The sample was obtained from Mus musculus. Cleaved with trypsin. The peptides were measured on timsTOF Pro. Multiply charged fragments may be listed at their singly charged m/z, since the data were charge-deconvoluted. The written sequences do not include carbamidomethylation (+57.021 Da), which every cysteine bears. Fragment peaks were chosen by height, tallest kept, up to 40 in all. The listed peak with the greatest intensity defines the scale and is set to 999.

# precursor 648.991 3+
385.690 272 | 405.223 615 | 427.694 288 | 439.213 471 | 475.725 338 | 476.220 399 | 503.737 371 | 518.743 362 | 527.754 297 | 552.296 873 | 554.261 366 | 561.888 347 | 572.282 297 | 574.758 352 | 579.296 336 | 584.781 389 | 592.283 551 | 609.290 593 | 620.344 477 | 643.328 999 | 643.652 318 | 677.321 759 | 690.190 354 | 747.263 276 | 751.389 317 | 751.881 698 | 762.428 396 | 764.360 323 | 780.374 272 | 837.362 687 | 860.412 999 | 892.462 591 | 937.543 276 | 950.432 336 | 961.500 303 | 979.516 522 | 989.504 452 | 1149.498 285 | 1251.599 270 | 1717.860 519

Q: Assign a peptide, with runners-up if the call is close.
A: QVSEHICLSELPFVMR
Confidence in the match: very high
Could also be: none close

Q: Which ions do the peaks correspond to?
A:
y3	405.223
y4	552.296
y6	762.428
y10	1251.599
y12^2+	751.389
y14	1717.860
b7^2+	427.694
b9^2+	527.754
b10^2+	592.283
b6-17	677.321
b7-17	837.362
b8-17	950.432
b8-17^2+	475.725
b9-18^2+	518.743
precursor-17^3+	643.328